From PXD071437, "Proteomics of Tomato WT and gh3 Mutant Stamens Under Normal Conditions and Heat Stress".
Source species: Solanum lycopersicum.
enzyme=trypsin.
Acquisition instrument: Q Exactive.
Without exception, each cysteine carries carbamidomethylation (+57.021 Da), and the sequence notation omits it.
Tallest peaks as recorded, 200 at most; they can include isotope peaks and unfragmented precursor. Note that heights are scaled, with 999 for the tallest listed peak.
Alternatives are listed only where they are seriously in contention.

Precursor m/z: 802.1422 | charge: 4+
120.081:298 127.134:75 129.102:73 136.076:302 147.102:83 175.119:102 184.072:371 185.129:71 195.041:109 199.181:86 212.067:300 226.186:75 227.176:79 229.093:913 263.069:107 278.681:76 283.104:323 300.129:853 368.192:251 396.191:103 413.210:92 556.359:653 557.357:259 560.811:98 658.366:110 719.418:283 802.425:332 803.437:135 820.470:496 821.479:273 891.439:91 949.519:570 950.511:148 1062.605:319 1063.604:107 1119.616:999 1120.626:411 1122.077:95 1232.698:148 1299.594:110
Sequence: NNAIVCNIGHFDNEIDM(+15.99)LGLETYPGVKR - 0.90
Modified residues: oxidation on M17
Elemental formula: C138H217N39O45S2
Precursor error: +2.0 ppm
Share of listed intensity explained: 78%
Cleavages seen: 11 of 27
Neutral mass: 3204.540 Da
Order not shown by the fragments: V5-M17, P24-K27
Ion assignments: imm(F) (120.081), imm(Y) (136.076), y1+ (175.119), int. AI (185.129), b2-NH3+ (212.067), b2+ (229.093), int. DM(+15.99) (263.069), y5++ (278.681), b3-NH3+ (283.104), b3+ (300.129), b4-NH3+ (396.191), b4+ (413.210), y5+ (556.359), y5+ isotope (557.357), y6+ (719.418), y7+ (820.470), y7+ isotope (821.479), y8+ (949.519), y9+ (1062.605), y9+ isotope (1063.604), y10+ (1119.616), y10+ isotope (1120.626), y11+ (1232.698)